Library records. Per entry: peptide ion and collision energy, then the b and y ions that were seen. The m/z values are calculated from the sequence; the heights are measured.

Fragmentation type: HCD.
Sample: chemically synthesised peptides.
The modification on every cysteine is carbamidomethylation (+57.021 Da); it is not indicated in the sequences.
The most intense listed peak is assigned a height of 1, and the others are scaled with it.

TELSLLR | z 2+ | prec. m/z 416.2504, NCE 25
601.403 (1.000) "y5+"
231.098 (0.550) "b2+"
488.319 (0.430) "y4+"
730.446 (0.080) "y6+"
401.287 (0.070) "y3+"
175.119 (0.060) "y1+"
288.203 (0.050) "y2+"
344.182 (0.030) "b3+"
301.205 (0.020) "y5++"

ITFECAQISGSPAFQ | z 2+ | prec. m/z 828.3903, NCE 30
462.235 (1.000) "y4+"
147.076 (0.870) "y1+"
294.145 (0.830) "y2+"
850.376 (0.310) "b7+"
963.460 (0.170) "b8+"
693.320 (0.120) "y7+"
722.318 (0.100) "b6+"
806.404 (0.100) "y8+"
491.250 (0.080) "b4+"
1194.546 (0.080) "b11+"
549.267 (0.070) "y5+"
215.139 (0.060) "b2+"
651.281 (0.050) "b5+"
1050.492 (0.050) "b9+"
365.182 (0.040) "y3+"
606.288 (0.040) "y6+"
362.207 (0.030) "b3+"
1362.636 (0.030) "b13+"
1509.704 (0.030) "b14+"

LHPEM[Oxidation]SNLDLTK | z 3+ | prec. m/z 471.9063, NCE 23
476.271 (1.000) "y4+"
251.150 (0.960) "b2+"
589.356 (0.940) "y5+"
312.644 (0.650) "b5++"
582.284 (0.610) "y10++"
361.245 (0.360) "y3+"
477.246 (0.360) "b4+"
624.281 (0.330) "b5+"
790.430 (0.290) "y7+"
413.182 (0.280) "b7++"
703.398 (0.260) "y6+"
248.160 (0.250) "y2+"
825.356 (0.230) "b7+"
147.113 (0.220) "y1+"
469.724 (0.150) "b8++"
356.160 (0.120) "b6++"
295.181 (0.100) "y5++"
711.313 (0.100) "b6+"
527.237 (0.070) "b9++"
395.719 (0.060) "y7++"
352.203 (0.050) "y6++"
469.237 (0.040) "y8++"
1053.467 (0.030) "b9+"
239.126 (0.020) "b4++"
583.779 (0.020) "b10++"
634.303 (0.020) "b11++"
650.814 (0.020) "y11++"
937.466 (0.020) "y8+"
238.639 (0.010) "y4++"

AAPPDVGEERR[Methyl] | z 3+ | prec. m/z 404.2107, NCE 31
486.249 (1.000) "y8++"
380.209 (0.500) "y6++"
534.775 (0.320) "y9++"
437.723 (0.150) "y7++"
189.135 (0.120) "y1+"
237.643 (0.090) "y3++"
143.081 (0.060) "b2+"
345.236 (0.040) "y2+"
173.121 (0.030) "y2++"
330.675 (0.020) "y5++"
474.278 (0.020) "y3+"
660.342 (0.020) "y5+"
759.411 (0.020) "y6+"

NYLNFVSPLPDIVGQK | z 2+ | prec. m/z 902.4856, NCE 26
966.562 (1.000) "y9+"
1053.594 (0.330) "y10+"
1152.662 (0.170) "y11+"
756.425 (0.160) "y7+"
391.198 (0.130) "b3+"
652.309 (0.110) "b5+"
838.409 (0.090) "b7+"
278.114 (0.080) "b2+"
1299.731 (0.060) "y12+"
505.241 (0.050) "b4+"
751.377 (0.050) "b6+"
1413.774 (0.050) "y13+"
431.261 (0.040) "y4+"
544.345 (0.040) "y5+"
1526.858 (0.040) "y14+"

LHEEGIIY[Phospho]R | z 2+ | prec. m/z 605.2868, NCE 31
548.745 (1.000) "y8++"
251.150 (0.800) "b2+"
959.423 (0.630) "y7+"
701.338 (0.310) "y5+"
830.381 (0.270) "y6+"
380.193 (0.230) "b3+"
531.233 (0.120) "y3+"
175.119 (0.070) "y1+"
509.235 (0.070) "b4+"
418.149 (0.050) "y2+"
679.341 (0.050) "b6+"
566.257 (0.040) "b5+"
644.317 (0.040) "y4+"
1096.482 (0.020) "y8+"
792.425 (0.010) "b7+"